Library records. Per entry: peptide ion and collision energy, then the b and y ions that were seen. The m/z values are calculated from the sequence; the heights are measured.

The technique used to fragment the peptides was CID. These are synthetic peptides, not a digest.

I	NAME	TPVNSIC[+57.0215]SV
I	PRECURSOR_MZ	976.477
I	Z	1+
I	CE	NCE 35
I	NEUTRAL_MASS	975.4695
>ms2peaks
298.18; 11 [b3] / 365.15; 30 [y3] / 412.22; 38 [b4] /
478.23; 7 [y4] / 499.25; 41 [b5] / 565.27; 5 [y5] /
612.34; 100 [b6] / 679.31; 45 [y6] / 772.37; 64 [b7] /
778.38; 16 [y7] / 859.40; 41 [b8] / 875.43; 21 [y8]
END

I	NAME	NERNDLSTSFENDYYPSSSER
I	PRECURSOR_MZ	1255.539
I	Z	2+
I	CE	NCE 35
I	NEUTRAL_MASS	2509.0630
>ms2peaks
400.19; 1 [b3] / 514.24; 1 [b4] / 629.26; 24 [b5] /
662.31; 11 [y6] / 742.35; 3 [b6] / 825.37; 7 [y7] /
988.44; 100 [y8] / 1017.46; 1 [b9] / 1103.46; 4 [y9] /
1134.00; 27 [y19²⁺] / 1164.53; 2 [b10] / 1198.52; 4 [y20²⁺] /
1217.51; 18 [y10] / 1293.57; 12 [b11] / 1346.55; 2 [y11] /
1407.61; 3 [b12] / 1493.62; 3 [y12] / 1522.64; 68 [b13] /
1580.65; 5 [y13] / 1681.70; 3 [y14] / 1685.70; 3 [b14] /
1768.73; 6 [y15] / 1848.77; 9 [b15] / 1881.81; 30 [y16] /
1996.84; 1 [y17]
END

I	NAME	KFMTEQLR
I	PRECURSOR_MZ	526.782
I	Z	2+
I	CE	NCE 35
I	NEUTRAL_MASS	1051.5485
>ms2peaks
175.12; 4 [y1] / 276.17; 7 [b2] / 288.20; 3 [y2] /
383.18; 1 [b6²⁺] / 389.20; 6 [y6²⁺] / 407.21; 6 [b3] /
416.26; 10 [y3] / 439.73; 3 [b7²⁺] / 462.73; 8 [y7²⁺] /
508.26; 15 [b4] / 545.30; 8 [y4] / 637.30; 6 [b5] /
646.35; 31 [y5] / 765.36; 1 [b6] / 777.39; 76 [y6] /
878.44; 6 [b7] / 924.46; 100 [y7]
END